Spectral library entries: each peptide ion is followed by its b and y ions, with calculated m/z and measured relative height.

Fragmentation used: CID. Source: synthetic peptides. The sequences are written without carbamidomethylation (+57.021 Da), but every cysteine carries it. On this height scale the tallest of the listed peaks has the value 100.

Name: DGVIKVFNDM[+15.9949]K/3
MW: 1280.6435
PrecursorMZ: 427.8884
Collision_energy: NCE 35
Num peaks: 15
173.056 3 b2+
272.124 12 b3+
294.148 4 y2+
335.647 3 y5++
385.208 3 b4+
409.175 7 y3+
449.229 18 y7++
505.771 100 y8++
523.218 7 y4+
555.305 15 y9++
568.276 2 b10++
583.816 3 y10++
612.372 1 b6+
670.286 1 y5+
769.355 1 y6+

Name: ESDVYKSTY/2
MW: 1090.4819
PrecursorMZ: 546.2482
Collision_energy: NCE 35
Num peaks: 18
182.081 26 y1+
217.082 3 b2+
283.129 6 y2+
332.109 4 b3+
370.161 5 y3+
380.697 3 y6++
431.177 10 b4+
438.211 11 y7++
455.711 9 b8++
481.727 2 y8++
498.256 44 y4+
594.241 4 b5+
661.319 100 y5+
722.336 2 b6+
760.388 7 y6+
809.368 3 b7+
875.415 11 y7+
910.415 15 b8+

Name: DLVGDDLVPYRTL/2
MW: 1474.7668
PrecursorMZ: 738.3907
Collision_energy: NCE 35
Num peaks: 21
328.187 2 b3+
385.208 2 b4+
389.251 4 y3+
500.235 2 b5+
546.290 1 y9++
552.314 2 y4+
615.262 4 b6+
622.320 4 b11++
624.335 9 y11++
649.367 100 y5+
672.843 6 b12++
680.877 15 y12++
728.346 10 b7+
748.435 8 y6+
827.415 73 b8+
861.519 2 y7+
976.546 2 y8+
1087.531 2 b10+
1091.573 2 y9+
1148.595 5 y10+
1243.632 3 b11+

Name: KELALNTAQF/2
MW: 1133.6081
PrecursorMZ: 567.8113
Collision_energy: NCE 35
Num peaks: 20
166.086 7 y1+
258.145 4 b2+
278.179 2 b5++
294.145 31 y2+
365.182 8 y3+
371.229 17 b3+
385.724 5 b7++
421.243 17 b8++
442.266 28 b4+
466.230 16 y4+
485.272 100 b9++
555.350 77 b5+
580.273 38 y5+
669.393 25 b6+
693.357 21 y6+
764.394 12 y7+
770.441 22 b7+
841.478 80 b8+
877.478 5 y8+
969.536 53 b9+

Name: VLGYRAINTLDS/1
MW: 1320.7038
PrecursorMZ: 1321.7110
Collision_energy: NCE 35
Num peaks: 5
589.346 2 b5+
887.510 2 b8+
1101.641 3 b10+
1109.559 2 y10+
1216.668 100 b11+

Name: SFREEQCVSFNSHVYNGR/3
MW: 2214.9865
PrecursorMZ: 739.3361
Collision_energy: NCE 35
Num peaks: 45
232.140 11 y2+
235.108 2 b2+
260.629 2 b4++
325.151 7 b5++
346.183 13 y3+
373.191 26 y6++
389.180 4 b6++
391.209 9 b3+
416.707 15 y7++
469.195 11 b7++
473.728 17 y8++
509.247 100 y4+
518.729 9 b8++
520.251 11 b4+
547.262 22 y9++
562.245 15 b9++
590.778 22 y10++
608.315 87 y5+
635.780 7 b10++
640.313 30 y11++
649.294 24 b5+
692.801 20 b11++
720.328 35 y12++
745.374 20 y6+
777.353 24 b6+
784.357 4 y13++
804.847 63 b13++
832.406 43 y7+
848.878 28 y14++
854.381 59 b14++
913.400 9 y15++
935.912 26 b15++
937.383 26 b7+
946.449 33 y8+
991.450 7 y16++
992.934 9 b16++
1021.445 17 b17++
1036.452 46 b8+
1093.517 22 y9+
1123.484 26 b9+
1180.549 30 y10+
1270.552 13 b10+
1279.618 4 y11+
1384.595 13 b11+
1471.627 11 b12+

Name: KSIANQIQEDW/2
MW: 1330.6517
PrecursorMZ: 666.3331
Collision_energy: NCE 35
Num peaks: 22
205.097 19 y1+
216.134 1 b2+
320.124 45 y2+
329.218 7 b3+
378.224 1 b7++
400.255 18 b4+
442.253 6 b8++
449.167 23 y3+
506.775 8 b9++
514.298 11 b5+
564.288 100 b10++
577.225 57 y4+
642.357 24 b6+
690.309 18 y5+
755.441 93 b7+
818.368 14 y6+
883.500 87 b8+
932.411 17 y7+
1003.448 14 y8+
1012.542 81 b9+
1116.532 3 y9+
1127.569 76 b10+

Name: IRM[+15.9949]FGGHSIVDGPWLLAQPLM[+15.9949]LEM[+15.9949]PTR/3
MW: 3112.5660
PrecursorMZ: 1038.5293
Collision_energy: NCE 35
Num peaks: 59
373.219 4 y3+
381.694 1 y6++
451.719 2 b8++
508.261 2 b9++
511.754 2 y8++
520.255 5 y4+
557.795 3 b10++
560.280 7 y9++
564.296 2 b4+
615.308 10 b11++
621.318 2 b5+
624.310 3 y10++
643.819 2 b12++
649.297 4 y5+
659.828 2 y11++
678.339 2 b6+
692.346 1 b13++
716.370 2 y12++
762.381 6 y6+
785.385 12 b14++
815.398 3 b7+
841.927 16 b15++
865.952 4 y14++
898.469 36 b16++
902.430 10 b8+
909.417 8 y7+
914.478 6 y15++
933.988 18 b17++
942.989 13 y16++
998.017 100 b18++
1000.503 9 y17++
1015.514 11 b9+
1022.501 11 y8+
1050.037 1 y18++
1103.085 5 b20++
1106.579 4 y19++
1114.583 8 b10+
1119.554 48 y9+
1150.095 4 y20++
1176.603 8 b21++
1218.624 4 y21++
1229.609 20 b11+
1233.145 9 b22++
1247.612 20 y10+
1275.646 4 y23++
1286.631 4 b12+
1297.667 9 b23++
1318.649 17 y11+
1349.180 3 y24++
1371.184 4 b24++
1383.684 3 b13+
1419.711 4 b25++
1422.698 4 y25++
1431.733 8 y12+
1500.748 2 y26++
1544.818 3 y13+
1569.763 2 b14+
1866.968 2 b17+
1884.971 2 y16+

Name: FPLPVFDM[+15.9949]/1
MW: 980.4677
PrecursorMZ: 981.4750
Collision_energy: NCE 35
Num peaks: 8
428.149 9 y3+
455.265 11 b4+
527.217 8 y4+
554.334 36 b5+
624.270 11 y5+
701.402 44 b6+
737.354 100 y6+
816.429 57 b7+

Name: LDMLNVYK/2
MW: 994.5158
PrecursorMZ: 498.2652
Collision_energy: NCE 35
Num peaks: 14
147.113 2 y1+
229.118 35 b2+
310.176 15 y2+
360.159 11 b3+
384.210 10 y6++
409.245 6 y3+
473.243 7 b4+
523.287 33 y4+
587.286 2 b5+
636.372 34 y5+
686.354 5 b6+
767.412 100 y6+
849.417 4 b7+
882.439 21 y7+

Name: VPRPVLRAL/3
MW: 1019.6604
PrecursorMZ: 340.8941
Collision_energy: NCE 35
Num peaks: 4
275.179 2 b5++
412.777 5 y7++
461.303 100 y8++
472.324 2 y4+

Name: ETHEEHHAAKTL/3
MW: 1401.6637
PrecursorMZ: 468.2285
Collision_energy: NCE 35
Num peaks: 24
216.644 1 y4++
233.150 10 y2+
320.692 49 y6++
361.245 3 y3+
368.156 15 b3+
382.154 6 b6++
389.222 29 y7++
432.282 18 y4+
450.683 72 b7++
453.743 28 y8++
486.202 15 b8++
497.199 15 b4+
503.319 26 y5+
518.265 19 y9++
521.720 17 b9++
585.768 100 b10++
586.794 40 y10++
626.242 25 b5+
636.292 32 b11++
637.318 14 y11++
640.378 6 y6+
763.301 30 b6+
971.397 2 b8+
1042.434 3 b9+